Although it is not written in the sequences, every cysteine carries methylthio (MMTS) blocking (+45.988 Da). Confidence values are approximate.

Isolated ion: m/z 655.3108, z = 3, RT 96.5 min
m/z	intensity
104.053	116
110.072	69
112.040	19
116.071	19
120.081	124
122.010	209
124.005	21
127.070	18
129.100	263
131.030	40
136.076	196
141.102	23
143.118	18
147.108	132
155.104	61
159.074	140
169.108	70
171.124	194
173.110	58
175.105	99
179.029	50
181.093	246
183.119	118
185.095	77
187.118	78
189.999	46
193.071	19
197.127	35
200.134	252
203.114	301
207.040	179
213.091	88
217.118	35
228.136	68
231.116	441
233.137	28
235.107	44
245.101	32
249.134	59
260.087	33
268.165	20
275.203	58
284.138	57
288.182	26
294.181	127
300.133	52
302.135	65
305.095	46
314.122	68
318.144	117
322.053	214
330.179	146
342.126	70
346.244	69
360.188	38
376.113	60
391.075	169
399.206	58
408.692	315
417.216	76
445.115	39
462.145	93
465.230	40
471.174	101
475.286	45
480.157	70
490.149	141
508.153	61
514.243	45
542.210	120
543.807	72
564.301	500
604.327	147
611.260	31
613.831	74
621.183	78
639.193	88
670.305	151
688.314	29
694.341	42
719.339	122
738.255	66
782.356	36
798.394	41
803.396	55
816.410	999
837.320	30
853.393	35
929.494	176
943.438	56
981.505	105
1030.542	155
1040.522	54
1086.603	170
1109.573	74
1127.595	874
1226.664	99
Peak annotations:
* 275.203 = y2 +KK
* 346.244 = y3 +A
* 475.286 = y4 +E
* 604.327 = y5 +E
* 816.410 = y7 +PD
* 929.494 = y8 +L
* 1030.542 = y9 +T
* 1127.595 = y10 +P
* 564.301 = y10^2
* 1226.664 = y11 +V
* 613.831 = y11^2
* 322.053 = b3 +CGD
* 508.153 = b5 +SV
* 639.193 = b6 +M
* 738.255 = b7 +V
* 837.320 = b8 +V
* 798.394 = y7-H2O
* 1109.573 = y10-H2O
* 391.075 = b4-H2O
* 490.149 = b5-H2O
* 621.183 = b6-H2O
* 122.010 = a1
* 179.029 = a2
* 480.157 = a5
* 197.127 = internal VP
* 231.116 = internal VM
* 260.087 = internal GDS
* 302.135 = internal DSV
* 417.216 = internal SVMV
* 471.174 = internal PDEE
* 542.210 = internal PDEEA
* 670.305 = internal PDEEAK
* 104.053 = immonium M
Likeliest peptide: CGDSVMVVPTLPDEEAKK, probability 0.99
Calculated mass: 1962.9101 Da
Precursor error: +0.3 ppm
Matched intensity: 51%
Bonds covered: 12 of 17
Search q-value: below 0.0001
Source protein: Peroxiredoxin-6 (PRDX6, Q5ZJF4)
Location: 182-199
Protein's organism: Gallus gallus
Order taken from the database: C1-D3, S4-V5, P12-D13

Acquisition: The biological source of the sample is Gallus gallus. The sample: strain: specific-pathogen-free White Leghorn; material: spleen; time: 4 days post-infection. The digestion used trypsin. MS/MS acquired on Q Exactive.